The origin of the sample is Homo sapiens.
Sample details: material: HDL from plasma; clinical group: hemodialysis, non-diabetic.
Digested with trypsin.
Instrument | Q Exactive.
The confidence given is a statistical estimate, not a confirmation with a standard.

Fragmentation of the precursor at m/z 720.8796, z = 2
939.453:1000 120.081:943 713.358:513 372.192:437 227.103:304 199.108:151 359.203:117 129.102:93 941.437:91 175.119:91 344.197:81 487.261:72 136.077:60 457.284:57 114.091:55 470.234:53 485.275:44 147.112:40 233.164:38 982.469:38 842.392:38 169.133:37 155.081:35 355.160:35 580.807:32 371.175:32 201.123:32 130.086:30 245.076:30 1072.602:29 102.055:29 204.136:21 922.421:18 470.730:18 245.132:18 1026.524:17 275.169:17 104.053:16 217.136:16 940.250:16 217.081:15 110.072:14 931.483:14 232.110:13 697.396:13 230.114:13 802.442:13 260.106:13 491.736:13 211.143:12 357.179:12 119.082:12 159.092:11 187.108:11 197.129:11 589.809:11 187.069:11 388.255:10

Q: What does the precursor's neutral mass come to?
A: That works out to 1439.745 Da: (m/z − 1.00728) × 2.

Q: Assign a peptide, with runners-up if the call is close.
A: QIFLPEPEQPSR, probability 95%

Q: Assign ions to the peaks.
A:
939.453: y8
120.081: imm F
713.358: y6
372.192: b3-NH3
227.103: internal PE
199.108: internal PE-CO
359.203: y3
175.119: y1
487.261: y4
470.234: y8^2
485.275: b4-NH3
842.392: y7
355.160: internal PEQ
102.055: imm E
922.421: y8-NH3
211.143: internal LP
357.179: y6^2

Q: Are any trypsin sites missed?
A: It has none.

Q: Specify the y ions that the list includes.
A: y1, y3, y4, y6, y7 and y8.